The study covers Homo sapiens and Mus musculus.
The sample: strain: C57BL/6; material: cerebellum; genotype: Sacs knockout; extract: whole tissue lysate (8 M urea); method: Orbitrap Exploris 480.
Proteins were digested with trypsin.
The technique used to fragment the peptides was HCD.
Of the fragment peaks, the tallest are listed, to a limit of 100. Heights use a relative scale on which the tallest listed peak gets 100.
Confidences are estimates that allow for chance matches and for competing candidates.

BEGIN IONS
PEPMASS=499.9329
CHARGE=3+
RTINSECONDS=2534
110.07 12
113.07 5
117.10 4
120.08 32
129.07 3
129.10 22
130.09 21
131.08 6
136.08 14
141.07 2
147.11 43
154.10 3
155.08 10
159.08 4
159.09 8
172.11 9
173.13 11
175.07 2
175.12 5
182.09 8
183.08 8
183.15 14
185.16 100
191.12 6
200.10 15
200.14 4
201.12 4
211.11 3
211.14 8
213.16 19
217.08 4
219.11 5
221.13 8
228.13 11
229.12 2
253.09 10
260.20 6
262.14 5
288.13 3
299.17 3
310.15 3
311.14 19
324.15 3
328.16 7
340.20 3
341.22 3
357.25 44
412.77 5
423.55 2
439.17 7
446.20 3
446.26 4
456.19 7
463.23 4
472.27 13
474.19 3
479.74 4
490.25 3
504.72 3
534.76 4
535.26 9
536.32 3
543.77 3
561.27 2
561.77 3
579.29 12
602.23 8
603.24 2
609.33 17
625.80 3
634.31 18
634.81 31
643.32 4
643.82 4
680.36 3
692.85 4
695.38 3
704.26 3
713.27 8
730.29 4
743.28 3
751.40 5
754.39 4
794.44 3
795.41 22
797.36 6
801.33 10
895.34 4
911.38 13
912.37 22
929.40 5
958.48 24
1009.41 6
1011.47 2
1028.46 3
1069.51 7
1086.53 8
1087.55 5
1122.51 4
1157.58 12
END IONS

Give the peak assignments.
* 147.11 = y1
* 260.20 = y2
* 357.25 = y3
* 472.27 = y4
* 609.33 = y5
* 795.41 = y6
* 958.48 = y7
* 479.74 = y7^2
* 1086.53 = y8
* 543.77 = y8^2
* 579.29 = y9^2
* 643.32 = y10^2
* 692.85 = y11^2
* 213.16 = b2
* 341.22 = b3
* 129.10 = y1-H2O
* 130.09 = y1-NH3
* 1069.51 = y8-NH3
* 534.76 = y8-H2O^2
* 535.26 = y8-NH3^2
* 634.31 = y10-H2O^2
* 634.81 = y10-NH3^2
* 185.16 = a2
* 172.11 = int QA-CO
* 183.15 = int PI-CO
* 200.10 = int QA
* 200.14 = int VQ-CO
* 211.14 = int PI
* 228.13 = int VQ
* 253.09 = int HD
* 299.17 = int VQA
* 324.15 = int WH
* 439.17 = int WHD
* 463.23 = int HDPI
* 110.07 = immonium H
* 136.08 = immonium Y
* 159.09 = immonium W
* 643.82 = y10^2 iso1

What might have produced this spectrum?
{"LVQAQYWHDPIK": "99%"}

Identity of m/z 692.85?
It is y11^2 at m/z 692.85: the last 11 residues (VQAQYWHDPIK), charge 2+.

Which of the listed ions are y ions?
y1, y2, y3, y4, y5, y6, y7, y8, y9, y10 and y11.

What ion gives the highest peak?
The identity of the m/z 185.16 peak is a2: the first 2 residues (LV), charge 1+, minus CO.